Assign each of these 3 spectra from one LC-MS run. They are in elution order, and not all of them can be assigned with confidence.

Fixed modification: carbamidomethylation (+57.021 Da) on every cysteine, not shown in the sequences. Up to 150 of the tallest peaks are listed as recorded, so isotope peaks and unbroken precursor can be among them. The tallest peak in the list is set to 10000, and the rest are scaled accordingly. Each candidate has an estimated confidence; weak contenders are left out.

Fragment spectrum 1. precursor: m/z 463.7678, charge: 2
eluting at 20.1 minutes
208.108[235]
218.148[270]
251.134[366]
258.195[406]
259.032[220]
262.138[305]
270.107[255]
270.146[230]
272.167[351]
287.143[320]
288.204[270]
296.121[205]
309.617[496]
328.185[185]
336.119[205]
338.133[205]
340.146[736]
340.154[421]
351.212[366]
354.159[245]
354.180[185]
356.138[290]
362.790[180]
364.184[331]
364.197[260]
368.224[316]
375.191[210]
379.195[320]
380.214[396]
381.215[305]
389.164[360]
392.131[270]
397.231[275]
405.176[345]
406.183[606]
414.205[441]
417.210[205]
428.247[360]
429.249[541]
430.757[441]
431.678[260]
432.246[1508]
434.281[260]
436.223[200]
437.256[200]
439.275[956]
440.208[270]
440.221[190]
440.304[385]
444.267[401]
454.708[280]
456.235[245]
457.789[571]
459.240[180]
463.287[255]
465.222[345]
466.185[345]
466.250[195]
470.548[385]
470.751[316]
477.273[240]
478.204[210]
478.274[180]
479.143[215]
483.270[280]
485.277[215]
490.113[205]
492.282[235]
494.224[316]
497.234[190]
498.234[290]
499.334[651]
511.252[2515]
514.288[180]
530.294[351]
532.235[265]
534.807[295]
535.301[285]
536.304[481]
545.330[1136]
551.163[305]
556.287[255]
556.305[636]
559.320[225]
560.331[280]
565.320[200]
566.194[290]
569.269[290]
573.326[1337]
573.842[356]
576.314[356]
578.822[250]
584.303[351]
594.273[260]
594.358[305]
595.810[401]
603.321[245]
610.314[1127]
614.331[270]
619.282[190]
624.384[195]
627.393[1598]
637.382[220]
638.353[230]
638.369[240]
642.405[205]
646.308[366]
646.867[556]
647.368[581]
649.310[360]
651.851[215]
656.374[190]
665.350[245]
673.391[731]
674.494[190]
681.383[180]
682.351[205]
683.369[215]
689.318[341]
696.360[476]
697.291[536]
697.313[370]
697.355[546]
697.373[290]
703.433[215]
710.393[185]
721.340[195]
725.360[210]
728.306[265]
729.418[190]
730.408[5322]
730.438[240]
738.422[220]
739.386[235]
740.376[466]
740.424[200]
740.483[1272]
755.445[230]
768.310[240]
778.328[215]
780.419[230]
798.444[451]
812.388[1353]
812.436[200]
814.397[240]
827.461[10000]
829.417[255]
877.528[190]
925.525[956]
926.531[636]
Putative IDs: {"VPGQIDVAK": "99%"}
Chemical formula: C41H71N11O13
Source protein: TetR-family transcriptional regulator (CCNA_03832, A0A0H3CE71)
Order not shown by the fragments: none
Marked peaks: y2 (218.148) | internal IDV (328.185) | b4-H2O (364.197) | y4 (432.246) | b5-H2O (477.273) | internal PGQID (511.252) | y5 (545.330) | b6 (610.314) | y6 (673.391) | y7 (730.408) | b8 (780.419) | y8 (827.461) | p (926.531)

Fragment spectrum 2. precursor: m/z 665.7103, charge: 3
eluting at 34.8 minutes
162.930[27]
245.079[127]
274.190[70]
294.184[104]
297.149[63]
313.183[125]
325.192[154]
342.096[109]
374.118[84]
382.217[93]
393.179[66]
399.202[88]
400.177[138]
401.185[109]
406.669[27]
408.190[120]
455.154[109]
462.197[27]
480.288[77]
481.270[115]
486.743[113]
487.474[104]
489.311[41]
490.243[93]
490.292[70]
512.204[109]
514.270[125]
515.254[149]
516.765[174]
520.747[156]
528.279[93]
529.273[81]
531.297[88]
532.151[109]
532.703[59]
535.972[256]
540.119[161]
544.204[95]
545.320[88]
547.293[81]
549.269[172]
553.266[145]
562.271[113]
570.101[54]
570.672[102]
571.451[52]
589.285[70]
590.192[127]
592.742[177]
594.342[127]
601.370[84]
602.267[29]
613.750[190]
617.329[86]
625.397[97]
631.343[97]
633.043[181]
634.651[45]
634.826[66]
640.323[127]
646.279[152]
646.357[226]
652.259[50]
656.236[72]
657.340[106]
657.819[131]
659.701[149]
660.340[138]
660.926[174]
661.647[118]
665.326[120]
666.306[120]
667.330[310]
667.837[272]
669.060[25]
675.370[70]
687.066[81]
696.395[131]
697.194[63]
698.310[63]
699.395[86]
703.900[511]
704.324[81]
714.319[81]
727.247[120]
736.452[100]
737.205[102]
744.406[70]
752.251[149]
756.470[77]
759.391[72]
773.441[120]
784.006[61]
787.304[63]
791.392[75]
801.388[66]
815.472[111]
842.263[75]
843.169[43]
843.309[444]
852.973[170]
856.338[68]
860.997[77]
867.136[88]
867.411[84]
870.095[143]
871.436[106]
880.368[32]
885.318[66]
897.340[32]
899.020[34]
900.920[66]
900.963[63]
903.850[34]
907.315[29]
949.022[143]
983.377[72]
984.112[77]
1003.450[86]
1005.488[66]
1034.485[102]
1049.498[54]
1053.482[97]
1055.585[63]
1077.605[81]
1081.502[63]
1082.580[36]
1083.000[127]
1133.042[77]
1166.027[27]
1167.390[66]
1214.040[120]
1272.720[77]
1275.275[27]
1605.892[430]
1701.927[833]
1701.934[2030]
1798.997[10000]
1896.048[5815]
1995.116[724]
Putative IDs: {"VPPPPTPEQALALRPANAR": "50%"}
Marked peaks: b3 (294.184) | internal PTPEQ (553.266) | p-H2O^3+ (659.701) | y13^2+ (703.900) | y16 (1701.934) | y17 (1798.997) | y18 (1896.048) | p (1995.116)

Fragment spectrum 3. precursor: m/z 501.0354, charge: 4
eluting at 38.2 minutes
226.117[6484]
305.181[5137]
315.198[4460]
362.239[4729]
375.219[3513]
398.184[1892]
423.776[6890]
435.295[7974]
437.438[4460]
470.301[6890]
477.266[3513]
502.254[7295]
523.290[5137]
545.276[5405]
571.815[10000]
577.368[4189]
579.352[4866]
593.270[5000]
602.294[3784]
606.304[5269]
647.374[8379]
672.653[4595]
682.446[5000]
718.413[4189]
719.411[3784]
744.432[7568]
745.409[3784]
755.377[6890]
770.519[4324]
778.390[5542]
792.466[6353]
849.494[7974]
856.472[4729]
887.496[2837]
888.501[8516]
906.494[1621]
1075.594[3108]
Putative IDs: {"LDKIVLNMGIGEAVADSKK": "90%"}
Chemical formula: C87H153N23O28S
Source protein: Large ribosomal subunit protein uL5 (rplE, B8H4E6)
Order not shown by the fragments: L1-I4, V5-L6, N7-E12, V14-A15, S17-K19
Marked peaks: y3 (362.239) | b4 (470.301) | y4 (477.266) | y6 (647.374) | b6 (682.446) | y7 (718.413) | y7 isotope (719.411)

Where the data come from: The biological material was derived from Caulobacter vibrioides NA1000. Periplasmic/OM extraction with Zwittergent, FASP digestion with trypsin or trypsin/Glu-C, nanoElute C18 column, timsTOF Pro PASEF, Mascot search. Sample details: strain: NA1000; medium: PYE. The sample was digested using trypsin. MS used: timsTOF Pro.